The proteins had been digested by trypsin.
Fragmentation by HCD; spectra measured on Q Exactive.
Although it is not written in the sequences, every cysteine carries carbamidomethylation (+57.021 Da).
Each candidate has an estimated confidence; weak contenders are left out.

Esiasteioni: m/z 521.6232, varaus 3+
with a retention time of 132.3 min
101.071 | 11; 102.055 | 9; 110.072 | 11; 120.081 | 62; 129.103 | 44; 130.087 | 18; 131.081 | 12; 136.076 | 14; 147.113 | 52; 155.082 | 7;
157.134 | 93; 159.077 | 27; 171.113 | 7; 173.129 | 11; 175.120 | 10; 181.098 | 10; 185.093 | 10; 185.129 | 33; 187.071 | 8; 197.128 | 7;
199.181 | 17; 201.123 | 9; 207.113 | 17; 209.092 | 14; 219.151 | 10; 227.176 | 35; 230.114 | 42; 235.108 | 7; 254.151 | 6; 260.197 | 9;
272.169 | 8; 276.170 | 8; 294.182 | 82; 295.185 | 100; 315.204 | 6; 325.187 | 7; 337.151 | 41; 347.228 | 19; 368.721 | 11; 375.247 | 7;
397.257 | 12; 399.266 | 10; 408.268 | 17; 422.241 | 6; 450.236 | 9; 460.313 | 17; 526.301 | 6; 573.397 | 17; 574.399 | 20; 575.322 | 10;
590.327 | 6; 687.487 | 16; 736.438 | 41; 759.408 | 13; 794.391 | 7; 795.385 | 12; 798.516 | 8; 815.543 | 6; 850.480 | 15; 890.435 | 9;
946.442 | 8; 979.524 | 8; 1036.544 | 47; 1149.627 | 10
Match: ALSAALGENPLEHLK [high]
Chemical formula: C69H115N19O22
Precursor mass error: +0.9 ppm
Share of listed intensity explained: 39%
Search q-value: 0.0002
From protein: Zinc finger protein 687 (ZNF687, A0A8V1ALB3)
Organism: Gallus gallus
Residues the ladder does not order: A1-L2, S3-A5, P10-L11
Assigned peaks: 157.13 a2, 147.11 y1, 1036.54 y9, 129.10 y1-H2O, 230.11 int SAA, 736.44 y6, 185.13 b2, 130.09 y1-NH3, 850.48 y7, 397.26 y3, 368.72 y6^2, 110.07 immonium H, 575.32 y10^2, 1149.63 y10, 260.20 y2, 102.06 immonium E, 979.52 y8, 325.19 b4-H2O, 254.15 b3-H2O, 590.33 int PLEHL, 526.30 y4